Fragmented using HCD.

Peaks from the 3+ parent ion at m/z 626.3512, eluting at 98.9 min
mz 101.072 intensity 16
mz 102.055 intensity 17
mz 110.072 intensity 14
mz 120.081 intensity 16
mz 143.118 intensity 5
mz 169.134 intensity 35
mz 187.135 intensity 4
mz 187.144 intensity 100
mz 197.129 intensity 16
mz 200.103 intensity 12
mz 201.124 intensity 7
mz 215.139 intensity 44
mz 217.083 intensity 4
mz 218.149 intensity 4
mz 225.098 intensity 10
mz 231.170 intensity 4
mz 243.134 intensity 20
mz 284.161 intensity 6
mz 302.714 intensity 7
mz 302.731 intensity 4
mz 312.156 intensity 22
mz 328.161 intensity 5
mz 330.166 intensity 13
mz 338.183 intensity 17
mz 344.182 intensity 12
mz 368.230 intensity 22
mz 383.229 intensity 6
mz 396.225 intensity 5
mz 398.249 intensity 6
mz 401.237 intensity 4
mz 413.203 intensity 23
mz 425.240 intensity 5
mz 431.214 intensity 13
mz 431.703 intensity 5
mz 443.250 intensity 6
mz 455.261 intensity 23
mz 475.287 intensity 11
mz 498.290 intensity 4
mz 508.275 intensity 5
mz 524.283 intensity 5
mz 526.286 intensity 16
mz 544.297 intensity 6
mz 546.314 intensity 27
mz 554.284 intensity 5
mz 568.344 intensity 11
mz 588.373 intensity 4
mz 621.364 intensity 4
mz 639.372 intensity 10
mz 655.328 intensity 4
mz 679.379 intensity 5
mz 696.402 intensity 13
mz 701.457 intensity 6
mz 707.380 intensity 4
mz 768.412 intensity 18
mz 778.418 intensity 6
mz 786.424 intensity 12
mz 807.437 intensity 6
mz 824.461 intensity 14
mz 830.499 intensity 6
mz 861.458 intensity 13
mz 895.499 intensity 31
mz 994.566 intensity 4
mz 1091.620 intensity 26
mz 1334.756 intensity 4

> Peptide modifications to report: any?
No reportable modification.

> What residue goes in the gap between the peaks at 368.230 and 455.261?
The gap amounts to 87.031; the matching residue is serine (S) at residue mass 87.032.

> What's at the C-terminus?
Valine (V)

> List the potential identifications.
TIESILEPVAQQISHLV (prob. 0.99)

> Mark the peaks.
231.17  y(2) +LV
368.23  y(3) +H
455.26  y(4) +S
568.34  y(5) +I
696.40  y(6) +Q
824.46  y(7) +Q
895.50  y(8) +A
994.57  y(9) +V
1091.62  y(10) +P
546.31  y(10)^2
215.14  b(2) +TI
344.18  b(3) +E
431.21  b(4) +S
544.30  b(5) +I
786.42  b(7) +LE
679.38  y(6)-NH3
807.44  y(7)-NH3
197.13  b(2)-H2O
413.20  b(4)-H2O
526.29  b(5)-H2O
639.37  b(6)-H2O
768.41  b(7)-H2O
187.14  a(2)
200.10  internal AQ
201.12  internal SI
217.08  internal ES
225.10  internal SH
243.13  internal IE
312.16  internal IES-H2O
328.16  internal AQQ
330.17  internal IES
338.18  internal ISH
396.23  internal PVAQ
443.25  internal IESI
524.28  internal PVAQQ
101.07  imm. Q
102.06  imm. E
110.07  imm. H